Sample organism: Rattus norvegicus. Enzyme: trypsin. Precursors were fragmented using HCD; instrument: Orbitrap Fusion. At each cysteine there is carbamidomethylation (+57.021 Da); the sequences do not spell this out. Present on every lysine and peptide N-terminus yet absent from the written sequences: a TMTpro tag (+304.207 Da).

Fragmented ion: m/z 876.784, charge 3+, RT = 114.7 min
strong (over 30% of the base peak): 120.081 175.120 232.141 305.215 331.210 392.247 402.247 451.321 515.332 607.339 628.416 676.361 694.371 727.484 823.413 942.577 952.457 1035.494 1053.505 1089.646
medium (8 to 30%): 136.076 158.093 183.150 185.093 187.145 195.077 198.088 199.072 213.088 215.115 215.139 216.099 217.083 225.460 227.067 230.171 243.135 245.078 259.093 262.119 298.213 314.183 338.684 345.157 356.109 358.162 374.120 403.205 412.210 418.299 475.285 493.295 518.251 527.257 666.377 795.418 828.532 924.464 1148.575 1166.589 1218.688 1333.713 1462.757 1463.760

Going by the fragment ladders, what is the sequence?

Precursor m/z 876.784, charge 3+, neutral mass 2627.330 Da.

Beginning at water plus a proton (19.018), read the y ions from the C-terminus:
y1 175.120: +156.102 = R
y2 232.141: +57.021 = G
y3 331.210: +99.069 = V
y4 402.247: +71.037 = A
y5 515.332: +113.085 = L/I
y6 628.416: +113.084 = L/I
y7 727.484: +99.068 = V
y8 828.532: +101.048 = T
y9 942.577: +114.045 = N
y10 1089.646: +147.069 = F
y11 1218.688: +129.042 = E
y12 1333.713: +115.025 = D
y13 1462.757: +129.044 = E
Going from the last y ion to the whole peptide (MH+): 1165.58 = a stretch that the mass alone does not identify

From a start of one proton (1.007), the b ions read from the N-terminal end:
b1 392.247: +391.240 = S with the terminal +304.21
b2 493.295: +101.048 = T
b3 607.339: +114.044 = N
b4 694.371: +87.032 = S
b5 823.413: +129.042 = E
b6 952.457: +129.044 = E
b7 1053.505: +101.048 = T
b8 1166.589: +113.084 = L/I

matched_peptide = STNSEETIEDEFNTVLLAVGR; calculated_mass = 2627.325 Da. Caveat: nothing in these steps tells L from I.

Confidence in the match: 99%
Matched peaks:
120.081 Imm-F
158.093 y1-NH3
175.120 y1
187.145 internal TI-CO
198.088 internal TN-H2O
199.072 internal SE-H2O
215.115 y2-NH3
215.139 internal TI
216.099 internal TN
217.083 internal SE
227.067 internal ED-H2O
232.141 y2
243.135 internal IE
245.078 internal ED
259.093 internal EE
262.119 internal FN
298.213 internal LLA
305.215 tag ion
314.183 y3-NH3
331.210 y3
356.109 internal EDE-H2O
358.162 internal IED
374.120 internal EDE
392.247 b1
402.247 y4
475.285 b2-H2O
493.295 b2
515.332 y5
607.339 b3
628.416 y6
666.377 a4
676.361 b4-H2O
694.371 b4
727.484 y7
795.418 a5
823.413 b5
828.532 y8
924.464 a6
942.577 y9
952.457 b6
1035.494 b7-H2O
1053.505 b7
1089.646 y10
1148.575 b8-H2O
1166.589 b8
1218.688 y11
1333.713 y12
1462.757 y13
1463.760 y13 M+1